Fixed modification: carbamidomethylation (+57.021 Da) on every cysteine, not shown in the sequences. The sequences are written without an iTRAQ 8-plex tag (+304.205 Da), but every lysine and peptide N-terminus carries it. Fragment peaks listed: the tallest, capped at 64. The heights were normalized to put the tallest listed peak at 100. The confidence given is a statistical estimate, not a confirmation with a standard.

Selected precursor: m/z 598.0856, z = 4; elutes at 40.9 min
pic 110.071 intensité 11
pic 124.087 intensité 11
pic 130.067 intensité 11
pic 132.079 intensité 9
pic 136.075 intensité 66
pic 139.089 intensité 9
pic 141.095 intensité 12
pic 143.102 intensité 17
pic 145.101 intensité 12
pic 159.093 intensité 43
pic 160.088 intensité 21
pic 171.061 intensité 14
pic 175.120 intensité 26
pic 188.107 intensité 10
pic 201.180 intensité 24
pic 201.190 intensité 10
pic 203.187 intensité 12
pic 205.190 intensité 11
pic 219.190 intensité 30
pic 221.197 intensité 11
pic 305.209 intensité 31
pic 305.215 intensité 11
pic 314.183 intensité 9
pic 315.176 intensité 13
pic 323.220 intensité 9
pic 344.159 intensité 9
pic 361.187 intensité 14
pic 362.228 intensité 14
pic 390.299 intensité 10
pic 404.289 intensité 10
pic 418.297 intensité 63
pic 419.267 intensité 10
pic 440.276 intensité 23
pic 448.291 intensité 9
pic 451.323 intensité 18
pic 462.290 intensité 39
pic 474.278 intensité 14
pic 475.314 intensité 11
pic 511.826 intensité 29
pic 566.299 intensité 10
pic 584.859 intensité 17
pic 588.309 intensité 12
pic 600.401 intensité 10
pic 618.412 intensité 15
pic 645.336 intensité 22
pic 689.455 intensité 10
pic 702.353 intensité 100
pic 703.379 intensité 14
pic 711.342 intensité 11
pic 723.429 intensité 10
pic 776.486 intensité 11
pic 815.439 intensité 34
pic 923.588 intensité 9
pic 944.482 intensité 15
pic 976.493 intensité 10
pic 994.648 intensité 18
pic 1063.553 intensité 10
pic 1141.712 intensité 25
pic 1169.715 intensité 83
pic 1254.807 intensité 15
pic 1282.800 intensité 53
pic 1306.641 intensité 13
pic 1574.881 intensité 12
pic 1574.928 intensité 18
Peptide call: KGEVFLYEIGGNIGER
Assignment confidence: 99%
Could also be: n/a
Modified residues: only the fixed ones
Chemical formula: C94[13C]14H173N27[15N]2O31
Precursor error: -5.4 ppm
Matched intensity: 44%
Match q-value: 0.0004
Protein match: Rho GTPase-activating protein 18 (Arhgap18, Q8K0Q5)
Protein's organism: Mus musculus
Precursor neutral mass: 2388.313 Da
Fragment ions: 702.35 -> y7 | 1169.72 -> b5 | 136.08 -> immonium Y | 1282.80 -> b6 | 462.29 -> b3++ | 815.44 -> y8 | 511.83 -> b4++ | 175.12 -> y1 | 645.34 -> y6 | 944.48 -> y9 | 1254.81 -> a6 | 361.19 -> y3 | 1574.88 -> b8 | 588.31 -> y5 | 305.22 -> cleaved tag | 723.43 -> b7++ | 344.16 -> y3-NH3 | 923.59 -> b3

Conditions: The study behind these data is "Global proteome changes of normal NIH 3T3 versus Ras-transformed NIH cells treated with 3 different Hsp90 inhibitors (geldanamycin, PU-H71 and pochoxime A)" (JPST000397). Biological source: Mus musculus. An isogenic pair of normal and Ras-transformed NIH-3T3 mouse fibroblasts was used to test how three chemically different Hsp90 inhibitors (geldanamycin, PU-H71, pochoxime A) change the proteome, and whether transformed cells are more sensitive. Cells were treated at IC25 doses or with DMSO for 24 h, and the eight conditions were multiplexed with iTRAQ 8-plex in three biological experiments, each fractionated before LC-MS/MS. Conditions of this sample: material: cultured fibroblast cells; time: 24 h treatment; medium: DMEM with 10% fetal bovine serum; mixed in run: normal NIH-3T3 and Ras-transformed NIH-3T3 cells treated with vehicle (DMSO), geldanamycin, PU-H71 or pochoxime A. Digestion: trypsin. Instrument for these spectra: TripleTOF 5600.